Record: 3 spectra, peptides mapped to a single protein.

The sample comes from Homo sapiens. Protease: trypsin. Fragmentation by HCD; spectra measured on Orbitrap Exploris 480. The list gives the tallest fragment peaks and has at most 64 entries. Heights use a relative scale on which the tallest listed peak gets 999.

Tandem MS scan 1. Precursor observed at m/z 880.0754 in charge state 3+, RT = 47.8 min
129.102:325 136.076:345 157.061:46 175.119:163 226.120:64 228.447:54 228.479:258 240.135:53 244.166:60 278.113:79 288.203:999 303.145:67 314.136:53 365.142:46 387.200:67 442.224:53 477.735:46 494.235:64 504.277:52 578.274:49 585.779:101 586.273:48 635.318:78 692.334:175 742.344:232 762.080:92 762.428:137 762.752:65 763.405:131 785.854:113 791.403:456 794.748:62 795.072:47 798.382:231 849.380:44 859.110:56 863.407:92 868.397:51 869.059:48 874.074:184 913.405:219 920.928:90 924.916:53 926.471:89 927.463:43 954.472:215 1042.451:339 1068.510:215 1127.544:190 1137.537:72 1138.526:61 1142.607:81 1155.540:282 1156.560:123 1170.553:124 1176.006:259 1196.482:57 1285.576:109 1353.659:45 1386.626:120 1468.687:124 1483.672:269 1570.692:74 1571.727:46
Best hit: YRSSPTVYNSPTDKEDYMTDLR
Probability correct: 0.99
Runners-up: n/a
Explained peaks: 136.076 Imm-Y, 175.119 y_1, 278.113 internal-YN, 288.203 y_2, 303.145 b_2-NH3, 314.136 internal-PTD, 387.200 b_7-H2O++, 477.735 b_8++, 494.235 b_4, 504.277 y_4, 578.274 b_10++, 585.779 y_9++, 635.318 y_5, 692.334 b_6, 742.344 y_12++, 763.405 a_7, 785.854 y_13++, 791.403 b_7, 798.382 y_6, 863.407 b_15++, 874.074 prec-H2O+++, 913.405 y_7, 920.928 b_16++, 926.471 a_8, 954.472 b_8, 1042.451 y_8, 1068.510 b_9, 1127.544 a_10, 1137.537 b_10-H2O, 1138.526 b_10-NH3, 1155.540 b_10, 1170.553 y_9, 1176.006 b_20++, 1285.576 y_10, 1353.659 b_12, 1386.626 y_11, 1468.687 b_13, 1483.672 y_12, 1570.692 y_13

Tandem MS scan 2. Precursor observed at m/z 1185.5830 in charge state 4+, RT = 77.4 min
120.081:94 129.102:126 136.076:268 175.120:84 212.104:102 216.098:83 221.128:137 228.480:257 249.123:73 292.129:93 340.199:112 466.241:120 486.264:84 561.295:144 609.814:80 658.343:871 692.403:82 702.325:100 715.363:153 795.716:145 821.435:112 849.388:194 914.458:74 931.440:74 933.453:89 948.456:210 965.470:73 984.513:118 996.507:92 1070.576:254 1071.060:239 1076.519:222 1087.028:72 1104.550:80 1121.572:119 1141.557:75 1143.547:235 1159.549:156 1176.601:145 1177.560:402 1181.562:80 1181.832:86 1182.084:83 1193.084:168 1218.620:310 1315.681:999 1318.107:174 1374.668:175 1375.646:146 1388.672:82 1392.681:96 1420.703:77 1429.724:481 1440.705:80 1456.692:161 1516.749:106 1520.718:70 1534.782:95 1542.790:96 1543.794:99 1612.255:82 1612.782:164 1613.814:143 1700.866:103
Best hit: TFTSQHFVQTPNKPDVTNENVFCIYQSAINPPHYELIYQR
Probability correct: 0.99
Runners-up: n/a
Explained peaks: 120.081 Imm-F, 136.076 Imm-Y, 175.120 y_1, 212.104 internal-PN, 216.098 internal-SQ, 221.128 a_2, 249.123 b_2, 292.129 internal-YQ, 340.199 internal-PNK, 466.241 y_3, 561.295 y_8++, 609.814 y_9++, 658.343 y_10++, 692.403 y_5, 702.325 b_6, 715.363 y_11++, 795.716 b_21+++, 821.435 y_6, 849.388 b_7, 914.458 b_16++, 931.440 b_8-NH3, 948.456 b_8, 984.513 y_7, 996.507 y_16++, 1076.519 b_9, 1104.550 y_18++, 1121.572 y_8, 1143.547 b_20++, 1159.549 b_10-H2O, 1177.560 b_10, 1193.084 b_21++, 1218.620 y_9, 1315.681 y_10, 1318.107 b_23++, 1374.668 b_24++, 1388.672 b_12, 1429.724 y_11, 1456.692 y_24++, 1516.749 b_13, 1542.790 y_12, 1543.794 y_12 isotope, 1612.255 y_27++, 1613.814 b_14, 1700.866 y_14

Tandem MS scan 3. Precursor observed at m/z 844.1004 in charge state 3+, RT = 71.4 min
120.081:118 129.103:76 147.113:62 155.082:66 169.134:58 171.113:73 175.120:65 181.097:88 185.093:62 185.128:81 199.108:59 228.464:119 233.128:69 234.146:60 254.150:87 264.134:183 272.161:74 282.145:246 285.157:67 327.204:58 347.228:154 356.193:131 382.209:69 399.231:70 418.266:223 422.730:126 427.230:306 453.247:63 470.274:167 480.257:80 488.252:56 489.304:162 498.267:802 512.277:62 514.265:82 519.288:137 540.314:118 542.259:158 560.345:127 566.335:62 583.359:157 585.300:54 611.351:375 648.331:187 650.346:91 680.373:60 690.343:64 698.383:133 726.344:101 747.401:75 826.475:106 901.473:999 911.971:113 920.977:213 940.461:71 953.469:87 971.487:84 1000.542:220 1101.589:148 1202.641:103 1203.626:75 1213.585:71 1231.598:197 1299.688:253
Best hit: LASFSPSPPSPYPTTVGPVESSGLR
Probability correct: 0.99
Runners-up: n/a
Explained peaks: 120.081 Imm-F, 155.082 internal-GP, 171.113 internal-GL, 175.120 y_1, 181.097 internal-PT-H2O, 185.093 internal-SP, 185.128 b_2, 199.108 internal-PT, 254.150 b_3-H2O, 264.134 internal-PSP-H2O, 272.161 b_3, 282.145 internal-PSP, 422.730 y_8++, 488.252 b_5-H2O, 519.288 y_5, 542.259 internal-PPSPY, 585.300 b_6-H2O, 648.331 y_6, 650.346 y_13++, 690.343 b_7, 747.401 y_7, 901.473 y_9, 911.971 y_18-H2O++, 920.977 y_18++, 953.469 b_10-H2O, 971.487 b_10, 1000.542 y_10, 1101.589 y_11, 1202.641 y_12, 1213.585 b_12-H2O, 1231.598 b_12, 1299.688 y_13

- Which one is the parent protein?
  Transmembrane protein 209 (TMEM209, Q96SK2).

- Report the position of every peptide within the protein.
  LASFSPSPPSPYPTTVGPVESSGLR (192-216), YRSSPTVYNSPTDKEDYMTDLR (219-240), TFTSQHFVQTPNKPDVTNENVFCIYQSAINPPHYELIYQR (473-512).

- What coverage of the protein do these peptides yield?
  87 of 561 residues covered (16%).